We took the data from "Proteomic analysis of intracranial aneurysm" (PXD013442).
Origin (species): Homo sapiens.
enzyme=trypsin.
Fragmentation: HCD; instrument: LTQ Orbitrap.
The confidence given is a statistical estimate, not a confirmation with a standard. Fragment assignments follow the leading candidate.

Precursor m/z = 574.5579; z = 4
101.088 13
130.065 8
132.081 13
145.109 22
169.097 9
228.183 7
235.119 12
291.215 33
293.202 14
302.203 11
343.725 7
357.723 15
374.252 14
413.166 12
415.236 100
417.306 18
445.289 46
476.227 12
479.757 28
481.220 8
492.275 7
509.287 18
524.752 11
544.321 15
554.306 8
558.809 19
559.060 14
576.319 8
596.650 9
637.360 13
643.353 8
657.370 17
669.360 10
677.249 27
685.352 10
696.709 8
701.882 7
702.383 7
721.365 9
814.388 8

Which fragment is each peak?
145.109 intact tag | 291.215 y1 | 293.202 b3²⁺ | 357.723 b4²⁺ | 374.252 y2-CH4SO | 413.166 int PAED | 415.236 b5²⁺ | 417.306 b1 | 445.289 y3-CH4SO | 479.757 b6²⁺ | 509.287 y3 | 544.321 y8-CH4SO²⁺ | 576.319 y8²⁺ | 637.360 y9-CH4SO²⁺ | 657.370 y5-CH4SO | 669.360 y9²⁺ | 721.365 y5

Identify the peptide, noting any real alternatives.
[+144.1021]-K[+144.1021]PAEDEWGK[+144.1021]TPDAM[+15.9949]K[+144.1021]
ID confidence: 99%

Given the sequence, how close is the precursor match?
Theory gives m/z 574.5589; the error is then -1.7 ppm.